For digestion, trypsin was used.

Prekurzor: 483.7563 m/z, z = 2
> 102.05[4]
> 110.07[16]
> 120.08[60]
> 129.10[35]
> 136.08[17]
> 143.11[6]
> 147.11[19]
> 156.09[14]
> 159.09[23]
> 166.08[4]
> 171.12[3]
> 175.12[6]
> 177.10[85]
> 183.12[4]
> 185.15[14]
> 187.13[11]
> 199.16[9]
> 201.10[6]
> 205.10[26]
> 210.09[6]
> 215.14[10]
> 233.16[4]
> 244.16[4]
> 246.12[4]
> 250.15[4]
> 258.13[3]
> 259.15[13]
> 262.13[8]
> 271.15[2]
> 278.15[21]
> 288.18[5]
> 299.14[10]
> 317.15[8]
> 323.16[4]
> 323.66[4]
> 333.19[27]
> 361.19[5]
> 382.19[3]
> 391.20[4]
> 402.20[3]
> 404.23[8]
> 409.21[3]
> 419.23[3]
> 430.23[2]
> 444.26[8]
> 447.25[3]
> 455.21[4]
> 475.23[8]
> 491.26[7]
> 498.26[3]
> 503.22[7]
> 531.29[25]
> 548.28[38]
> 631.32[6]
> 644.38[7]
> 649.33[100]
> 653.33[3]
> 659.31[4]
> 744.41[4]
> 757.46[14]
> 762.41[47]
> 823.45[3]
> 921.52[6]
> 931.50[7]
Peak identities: y(1) (147.11); y(2) (333.19); y(3) (404.23); y(4) (491.26); y(5) (548.28); y(6) (649.33); y(7) (762.41); b(2) (205.10); b(4) (419.23); y(6)-H2O (631.32); y(7)-H2O (744.41); a(2) (177.10); int IT (215.14); int TGSA (317.15); immonium F (120.08); immonium W (159.09)
Shortlist:
#1 GFITGSAWK (secure)
Modifications: none
Chemical formula: C46H67N11O12
Calculated monoisotopic mass: 965.4971 Da
Mass error: +1.0 ppm
Intensity explained: 57%
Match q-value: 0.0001